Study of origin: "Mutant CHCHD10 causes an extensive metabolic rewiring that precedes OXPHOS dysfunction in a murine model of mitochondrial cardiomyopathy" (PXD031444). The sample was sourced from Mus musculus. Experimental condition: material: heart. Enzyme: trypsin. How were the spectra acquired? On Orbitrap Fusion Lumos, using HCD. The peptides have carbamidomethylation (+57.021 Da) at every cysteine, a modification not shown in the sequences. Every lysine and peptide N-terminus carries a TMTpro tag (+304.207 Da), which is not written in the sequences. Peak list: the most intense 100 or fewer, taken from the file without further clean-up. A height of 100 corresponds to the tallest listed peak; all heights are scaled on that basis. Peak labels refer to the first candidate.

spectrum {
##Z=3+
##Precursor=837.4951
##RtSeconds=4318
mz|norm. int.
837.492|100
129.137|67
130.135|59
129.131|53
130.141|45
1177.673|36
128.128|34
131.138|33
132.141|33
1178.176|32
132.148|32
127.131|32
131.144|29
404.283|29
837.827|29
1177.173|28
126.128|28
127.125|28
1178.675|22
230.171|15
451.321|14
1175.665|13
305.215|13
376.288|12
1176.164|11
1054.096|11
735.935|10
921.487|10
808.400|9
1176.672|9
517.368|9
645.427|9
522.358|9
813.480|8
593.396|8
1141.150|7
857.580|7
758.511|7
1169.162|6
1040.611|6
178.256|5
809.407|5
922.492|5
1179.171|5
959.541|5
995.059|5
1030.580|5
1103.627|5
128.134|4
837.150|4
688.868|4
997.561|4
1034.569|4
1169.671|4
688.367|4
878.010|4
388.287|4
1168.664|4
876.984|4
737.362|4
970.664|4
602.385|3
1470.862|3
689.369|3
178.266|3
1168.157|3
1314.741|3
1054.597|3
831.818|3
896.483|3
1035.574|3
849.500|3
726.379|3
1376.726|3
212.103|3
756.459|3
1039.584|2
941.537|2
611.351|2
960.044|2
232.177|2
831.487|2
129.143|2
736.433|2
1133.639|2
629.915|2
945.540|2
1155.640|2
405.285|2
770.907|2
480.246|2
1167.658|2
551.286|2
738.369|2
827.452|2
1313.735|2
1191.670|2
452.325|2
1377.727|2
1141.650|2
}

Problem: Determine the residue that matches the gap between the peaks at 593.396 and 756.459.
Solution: A residue mass of 163.063, that of tyrosine (Y), matches the observed gap of 163.063.

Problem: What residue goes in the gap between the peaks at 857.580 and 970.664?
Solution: Taking the difference yields 113.084, in agreement with leucine or isoleucine (L/I), residue mass 113.084.

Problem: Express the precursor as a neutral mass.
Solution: Using (m/z − 1.00728) × 3, the mass is 2509.463 Da.

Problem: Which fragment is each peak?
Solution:
m/z 451.321: y(1) +K
m/z 522.358: y(2) +A
m/z 593.396: y(3) +A
m/z 756.459: y(4) +Y
m/z 813.480: y(5) +G
m/z 941.537: y(6) +Q
m/z 1040.611: y(7) +V
m/z 1155.640: y(8) +D
m/z 770.907: y(11)(2+) +NRD
m/z 827.452: y(12)(2+) +I
m/z 876.984: y(13)(2+) +V
m/z 997.561: y(15)(2+) +QI
m/z 1054.096: y(16)(2+) +I
m/z 404.283: b(1) +V
m/z 517.368: b(2) +I
m/z 645.427: b(3) +Q
m/z 758.511: b(4) +I
m/z 857.580: b(5) +V
m/z 970.664: b(6) +I
m/z 1470.862: b(10)
m/z 735.935: b(10)(2+)
m/z 849.500: b(12)(2+) +VQ
m/z 878.010: b(13)(2+) +G
m/z 959.541: b(14)(2+) +Y
m/z 995.059: b(15)(2+) +A
m/z 1030.580: b(16)(2+) +A
m/z 376.288: a(1)
m/z 831.487: p-H2O(3+)
m/z 837.492: p(3+)
m/z 305.215: tag ion
m/z 126.128: reporter
m/z 127.125: reporter
m/z 127.131: reporter
m/z 128.128: reporter
m/z 128.134: reporter
m/z 129.131: reporter
m/z 129.137: reporter
m/z 129.143: reporter
m/z 130.135: reporter
m/z 130.141: reporter
m/z 131.138: reporter
m/z 131.144: reporter
m/z 132.141: reporter
m/z 132.148: reporter
m/z 405.285: b(1) M+1
m/z 452.325: y(1) M+1
m/z 736.433: b(10)(2+) M+1
m/z 831.818: p-H2O(3+) M+1
m/z 837.827: p(3+) M+1
m/z 960.044: b(14)(2+) M+1
m/z 1054.597: y(16)(2+) M+1

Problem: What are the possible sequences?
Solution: VIQIVINRDDVQGYAAK
How sure: almost certain, 99%

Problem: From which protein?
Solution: AP-2 complex subunit alpha-2 (Ap2a2, P17427), residues 464 to 480.

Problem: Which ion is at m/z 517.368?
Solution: You are looking at b(2) at m/z 517.368, which corresponds to the first 2 residues (VI), charge 1+.

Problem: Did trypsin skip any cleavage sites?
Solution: After R8; 1 in total.